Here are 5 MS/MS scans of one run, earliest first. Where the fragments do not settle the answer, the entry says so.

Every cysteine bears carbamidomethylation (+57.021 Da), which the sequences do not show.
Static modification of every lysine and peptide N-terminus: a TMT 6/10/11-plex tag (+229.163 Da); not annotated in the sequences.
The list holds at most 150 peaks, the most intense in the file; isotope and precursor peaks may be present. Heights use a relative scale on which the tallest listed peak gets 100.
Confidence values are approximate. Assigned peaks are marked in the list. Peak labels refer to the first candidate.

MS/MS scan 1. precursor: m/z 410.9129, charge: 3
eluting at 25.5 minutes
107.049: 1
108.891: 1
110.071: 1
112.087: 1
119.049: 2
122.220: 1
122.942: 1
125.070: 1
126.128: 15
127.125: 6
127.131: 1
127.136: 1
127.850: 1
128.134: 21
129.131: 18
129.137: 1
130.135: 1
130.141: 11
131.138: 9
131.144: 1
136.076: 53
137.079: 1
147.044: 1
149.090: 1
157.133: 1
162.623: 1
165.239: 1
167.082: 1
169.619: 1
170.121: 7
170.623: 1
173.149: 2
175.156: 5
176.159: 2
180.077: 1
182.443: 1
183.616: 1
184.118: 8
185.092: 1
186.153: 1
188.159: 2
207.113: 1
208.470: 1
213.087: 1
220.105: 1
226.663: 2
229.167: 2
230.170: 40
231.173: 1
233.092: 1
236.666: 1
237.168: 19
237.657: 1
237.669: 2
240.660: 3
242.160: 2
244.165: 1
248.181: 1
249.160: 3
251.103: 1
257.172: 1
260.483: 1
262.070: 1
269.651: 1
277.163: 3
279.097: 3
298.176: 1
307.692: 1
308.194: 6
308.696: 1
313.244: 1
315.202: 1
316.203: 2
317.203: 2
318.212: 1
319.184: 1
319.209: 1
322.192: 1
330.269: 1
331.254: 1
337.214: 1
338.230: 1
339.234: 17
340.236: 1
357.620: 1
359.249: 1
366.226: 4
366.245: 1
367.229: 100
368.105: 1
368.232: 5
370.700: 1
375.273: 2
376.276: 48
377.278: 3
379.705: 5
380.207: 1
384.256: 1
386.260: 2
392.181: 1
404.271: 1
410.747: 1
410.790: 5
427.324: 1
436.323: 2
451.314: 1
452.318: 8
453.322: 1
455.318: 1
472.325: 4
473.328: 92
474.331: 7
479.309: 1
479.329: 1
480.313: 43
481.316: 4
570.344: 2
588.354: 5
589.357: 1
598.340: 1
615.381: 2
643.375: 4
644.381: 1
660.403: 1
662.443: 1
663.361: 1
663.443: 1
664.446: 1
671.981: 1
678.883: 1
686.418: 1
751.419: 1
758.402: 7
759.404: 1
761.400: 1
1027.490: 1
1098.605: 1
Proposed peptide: no reliable match
Measured neutral mass: 1229.717 Da

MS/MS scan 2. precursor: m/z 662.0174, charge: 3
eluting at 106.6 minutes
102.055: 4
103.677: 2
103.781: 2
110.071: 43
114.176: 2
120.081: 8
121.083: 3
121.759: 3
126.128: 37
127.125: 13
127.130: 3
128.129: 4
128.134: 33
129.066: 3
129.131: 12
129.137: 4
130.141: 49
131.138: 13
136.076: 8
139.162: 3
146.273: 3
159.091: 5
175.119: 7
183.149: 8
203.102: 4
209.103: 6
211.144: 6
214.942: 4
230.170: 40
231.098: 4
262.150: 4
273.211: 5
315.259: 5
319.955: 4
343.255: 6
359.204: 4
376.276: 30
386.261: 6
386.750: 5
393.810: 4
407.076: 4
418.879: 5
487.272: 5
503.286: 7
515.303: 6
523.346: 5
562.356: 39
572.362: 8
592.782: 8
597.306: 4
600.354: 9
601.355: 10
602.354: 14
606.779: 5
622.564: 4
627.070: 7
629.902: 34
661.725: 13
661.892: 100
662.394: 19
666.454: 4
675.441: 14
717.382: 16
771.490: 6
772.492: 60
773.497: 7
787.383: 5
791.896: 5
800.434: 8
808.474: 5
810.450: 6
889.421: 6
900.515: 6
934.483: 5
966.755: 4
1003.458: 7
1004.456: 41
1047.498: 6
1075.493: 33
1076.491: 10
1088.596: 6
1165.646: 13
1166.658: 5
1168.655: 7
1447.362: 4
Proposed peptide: none found
Measured neutral mass: 1983.030 Da

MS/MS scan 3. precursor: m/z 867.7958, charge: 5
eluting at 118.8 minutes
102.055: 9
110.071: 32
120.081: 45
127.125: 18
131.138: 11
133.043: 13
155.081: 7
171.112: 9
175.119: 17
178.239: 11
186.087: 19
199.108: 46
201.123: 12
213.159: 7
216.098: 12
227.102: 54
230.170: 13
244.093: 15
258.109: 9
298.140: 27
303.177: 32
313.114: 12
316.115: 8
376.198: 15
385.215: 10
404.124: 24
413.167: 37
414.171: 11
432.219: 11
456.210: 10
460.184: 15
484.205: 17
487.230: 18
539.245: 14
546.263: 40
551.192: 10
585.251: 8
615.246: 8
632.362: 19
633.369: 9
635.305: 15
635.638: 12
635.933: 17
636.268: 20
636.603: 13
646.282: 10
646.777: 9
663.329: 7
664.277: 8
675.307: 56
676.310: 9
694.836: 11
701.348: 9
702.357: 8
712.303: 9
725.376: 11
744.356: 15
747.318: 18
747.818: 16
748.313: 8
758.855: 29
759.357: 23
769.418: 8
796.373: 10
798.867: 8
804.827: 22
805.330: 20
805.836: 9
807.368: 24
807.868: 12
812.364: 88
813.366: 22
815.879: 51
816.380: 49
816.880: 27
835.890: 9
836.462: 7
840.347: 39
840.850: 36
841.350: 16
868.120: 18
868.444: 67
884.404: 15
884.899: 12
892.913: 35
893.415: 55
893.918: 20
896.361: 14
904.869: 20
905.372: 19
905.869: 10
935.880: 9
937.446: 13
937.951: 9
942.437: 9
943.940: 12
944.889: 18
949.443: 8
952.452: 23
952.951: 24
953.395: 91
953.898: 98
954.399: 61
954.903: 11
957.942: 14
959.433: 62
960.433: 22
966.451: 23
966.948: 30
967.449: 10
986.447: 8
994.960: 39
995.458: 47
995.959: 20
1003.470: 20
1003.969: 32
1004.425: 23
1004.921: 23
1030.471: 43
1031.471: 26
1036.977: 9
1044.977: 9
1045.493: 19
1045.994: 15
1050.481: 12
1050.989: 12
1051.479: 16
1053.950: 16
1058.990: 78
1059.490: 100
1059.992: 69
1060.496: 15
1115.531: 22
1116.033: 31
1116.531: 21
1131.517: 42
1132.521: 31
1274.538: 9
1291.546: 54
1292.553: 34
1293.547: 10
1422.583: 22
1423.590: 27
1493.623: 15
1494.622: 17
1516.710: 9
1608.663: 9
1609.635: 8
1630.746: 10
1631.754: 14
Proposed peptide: no confident match
Measured neutral mass: 4333.943 Da

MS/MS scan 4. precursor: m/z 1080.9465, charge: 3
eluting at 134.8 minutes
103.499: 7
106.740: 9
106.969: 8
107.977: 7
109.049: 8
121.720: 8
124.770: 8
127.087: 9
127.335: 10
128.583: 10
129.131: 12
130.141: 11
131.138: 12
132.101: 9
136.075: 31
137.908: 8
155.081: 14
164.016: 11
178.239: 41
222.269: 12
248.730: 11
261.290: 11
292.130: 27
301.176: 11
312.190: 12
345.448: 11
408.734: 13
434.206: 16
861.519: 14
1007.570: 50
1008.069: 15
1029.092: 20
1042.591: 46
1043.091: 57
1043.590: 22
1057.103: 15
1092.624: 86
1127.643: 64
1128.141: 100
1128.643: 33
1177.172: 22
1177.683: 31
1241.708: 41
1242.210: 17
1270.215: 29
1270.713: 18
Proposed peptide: unknown
Measured neutral mass: 3239.818 Da

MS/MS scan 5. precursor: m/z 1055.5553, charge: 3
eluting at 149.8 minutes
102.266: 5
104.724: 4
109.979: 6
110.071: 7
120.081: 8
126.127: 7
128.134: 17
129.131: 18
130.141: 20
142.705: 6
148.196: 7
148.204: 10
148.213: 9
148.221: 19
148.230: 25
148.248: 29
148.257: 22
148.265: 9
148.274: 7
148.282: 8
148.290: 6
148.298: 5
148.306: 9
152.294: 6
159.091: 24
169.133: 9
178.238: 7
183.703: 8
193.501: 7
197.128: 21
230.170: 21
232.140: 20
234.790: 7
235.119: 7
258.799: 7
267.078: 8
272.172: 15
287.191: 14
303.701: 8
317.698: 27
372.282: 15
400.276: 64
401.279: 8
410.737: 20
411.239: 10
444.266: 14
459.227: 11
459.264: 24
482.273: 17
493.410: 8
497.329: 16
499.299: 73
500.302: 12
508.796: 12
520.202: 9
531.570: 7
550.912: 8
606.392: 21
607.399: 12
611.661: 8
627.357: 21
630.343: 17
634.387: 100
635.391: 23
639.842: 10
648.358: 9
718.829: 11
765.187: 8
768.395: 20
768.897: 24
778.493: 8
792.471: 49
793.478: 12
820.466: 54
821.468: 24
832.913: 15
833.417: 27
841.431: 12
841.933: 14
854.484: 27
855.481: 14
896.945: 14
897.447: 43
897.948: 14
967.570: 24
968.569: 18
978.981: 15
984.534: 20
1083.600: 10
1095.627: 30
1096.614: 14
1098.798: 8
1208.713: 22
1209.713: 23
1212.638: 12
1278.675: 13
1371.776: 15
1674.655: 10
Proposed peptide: not identified
Measured neutral mass: 3163.644 Da
A peptide near this m/z would explain some peaks: GLPHWPVFDQEEQYLQLNLQPAVGR (3+), giving 232.14 is y2, 400.28 is b2, 497.33 is b3, 499.30 is y5, 627.36 is y6, 634.39 is b4, 820.47 is b5, 854.48 is y8, 967.57 is y9, 1095.63 is y10, 1208.71 is y11, 1278.68 is b9, 1371.78 is y12

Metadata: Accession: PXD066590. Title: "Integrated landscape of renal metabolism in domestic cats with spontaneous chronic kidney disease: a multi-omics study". The sample was prepared from Felis catus. Sample conditions: material: kidney medulla. The protease here was trypsin. Instrument of acquisition: Orbitrap Fusion Lumos.